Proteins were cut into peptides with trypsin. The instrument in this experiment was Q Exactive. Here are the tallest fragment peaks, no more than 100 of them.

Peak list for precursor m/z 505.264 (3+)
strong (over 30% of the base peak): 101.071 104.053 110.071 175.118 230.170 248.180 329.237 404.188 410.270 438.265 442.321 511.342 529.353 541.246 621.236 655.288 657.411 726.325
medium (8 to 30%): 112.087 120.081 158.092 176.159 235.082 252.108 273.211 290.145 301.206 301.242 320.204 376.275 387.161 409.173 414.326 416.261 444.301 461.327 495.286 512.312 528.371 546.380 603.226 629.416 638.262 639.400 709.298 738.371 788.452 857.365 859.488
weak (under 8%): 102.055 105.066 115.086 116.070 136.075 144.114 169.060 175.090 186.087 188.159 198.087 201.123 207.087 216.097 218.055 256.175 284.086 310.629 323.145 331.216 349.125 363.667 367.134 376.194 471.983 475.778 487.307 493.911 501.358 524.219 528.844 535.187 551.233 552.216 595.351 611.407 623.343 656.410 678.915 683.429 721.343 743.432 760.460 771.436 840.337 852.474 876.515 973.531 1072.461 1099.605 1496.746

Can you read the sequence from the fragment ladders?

Precursor record: m/z 505.264 | charge 3+ | neutral mass 1512.770 Da.

Starting from water plus a proton (19.018), the y series reads from the C-terminus:
y1 175.118: +156.100 = R
y2 290.145: +115.027 = D
y3 404.188: +114.043 = N
y4 541.246: +137.058 = H
y5 655.288: +114.042 = N
y6 726.325: +71.037 = A
y7 857.365: +131.040 = M
y9 1072.461: +215.096 = tentatively N + T, or Q + S, order unknown
Remaining mass between the last y ion and MH+: 441.32 = tentatively L/I + V, after taking off the terminal +229.16, order unknown

b ions: N-terminus first, starting mass one proton (1.007):
b1 329.237: +328.230 = V with the terminal +229.16
b2 442.321: +113.084 = L/I
b3 529.353: +87.032 = S
b4 657.411: +128.058 = Q
b5 788.452: +131.041 = M
b6 859.488: +71.036 = A
b7 973.531: +114.043 = N

With a calculated mass of 1512.767 Da, (tmt)-VISQMANHNDR is the matched peptide. Note that the steps do not separate L from I.

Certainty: 0.99
Interpreted peaks:
| m/z | ion |
|---|---|
| 175.118 | y1 +R |
| 290.145 | y2 +D |
| 404.188 | y3 +N |
| 541.246 | y4 +H |
| 655.288 | y5 +N |
| 726.325 | y6 +A |
| 363.667 | y6²⁺ |
| 857.365 | y7 +M |
| 1072.461 | y9 +SQ |
| 329.237 | b1 +(tmt)-V |
| 442.321 | b2 +I |
| 529.353 | b3 +S |
| 657.411 | b4 +Q |
| 788.452 | b5 +M |
| 859.488 | b6 +A |
| 973.531 | b7 +N |
| 158.092 | y1-NH3 |
| 387.161 | y3-NH3 |
| 524.219 | y4-NH3 |
| 638.262 | y5-NH3 |
| 709.298 | y6-NH3 |
| 840.337 | y7-NH3 |
| 511.342 | b3-H2O |
| 639.400 | b4-H2O |
| 301.242 | a1 |
| 414.326 | a2 |
| 501.358 | a3 |
| 629.416 | a4 |
| 760.460 | a5 |
| 186.087 | int AN |
| 198.087 | int SQ-H2O |
| 201.123 | int IS |
| 216.097 | int SQ |
| 252.108 | int NH |
| 323.145 | int ANH |
| 367.134 | int HND |
| 101.071 | Q immonium |
| 104.053 | M immonium |
| 110.071 | H immonium |
| 112.087 | R-NH3 immonium |
| 230.170 | cleaved tag |